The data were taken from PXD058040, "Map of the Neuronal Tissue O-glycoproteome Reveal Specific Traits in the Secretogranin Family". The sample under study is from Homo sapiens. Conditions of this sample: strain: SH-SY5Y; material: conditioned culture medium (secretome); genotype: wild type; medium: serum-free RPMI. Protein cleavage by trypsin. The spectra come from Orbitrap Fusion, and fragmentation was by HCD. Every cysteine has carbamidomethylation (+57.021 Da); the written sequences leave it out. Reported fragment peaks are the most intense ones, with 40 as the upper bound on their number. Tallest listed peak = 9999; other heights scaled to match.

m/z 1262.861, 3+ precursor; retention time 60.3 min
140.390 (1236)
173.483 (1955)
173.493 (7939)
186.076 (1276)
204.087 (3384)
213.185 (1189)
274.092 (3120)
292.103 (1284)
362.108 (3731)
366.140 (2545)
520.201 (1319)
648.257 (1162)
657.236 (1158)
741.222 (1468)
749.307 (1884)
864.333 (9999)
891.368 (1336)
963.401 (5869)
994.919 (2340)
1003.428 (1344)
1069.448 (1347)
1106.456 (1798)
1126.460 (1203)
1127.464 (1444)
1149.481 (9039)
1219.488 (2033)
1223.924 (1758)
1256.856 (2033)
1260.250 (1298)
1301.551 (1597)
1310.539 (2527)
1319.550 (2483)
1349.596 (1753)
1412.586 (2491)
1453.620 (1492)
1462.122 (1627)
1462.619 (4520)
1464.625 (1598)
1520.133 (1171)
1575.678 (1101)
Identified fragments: 520.20 is y4 | 648.26 is y5 | 749.31 is y6 | 864.33 is y7 | 963.40 is y8 | 1149.48 is y9 | 1349.60 is y11 | 1464.63 is y12 | 891.37 is y15++ | 1106.46 is y19++ | 1575.68 is b13 | 1003.43 is b17++ | 1126.46 is b19++ | 1219.49 is b21++ | 1319.55 is b23++ | 1412.59 is b24++ | 1462.12 is b25++ | 994.92 is b17-NH3++ | 1310.54 is b23-H2O++ | 1453.62 is b25-NH3++ | 1256.86 is prec-H2O+++ | 1462.62 is b25++ iso1
Proposed sequence: TETYDDYKDETTIDDSIMDADSLWVDTQDDDR
P(correct): 0.90
Modified residues: none | Theoretical neutral mass: 3785.5534 Da | Matched intensity: 61% | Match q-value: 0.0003 | Source protein: Microtubule-associated protein 2 (MAP2, P11137) | Position in protein: 1366-1397 | Stretches of unproven order: T1-I13, D14-I17, M18-D19, S22-L23, D29-R32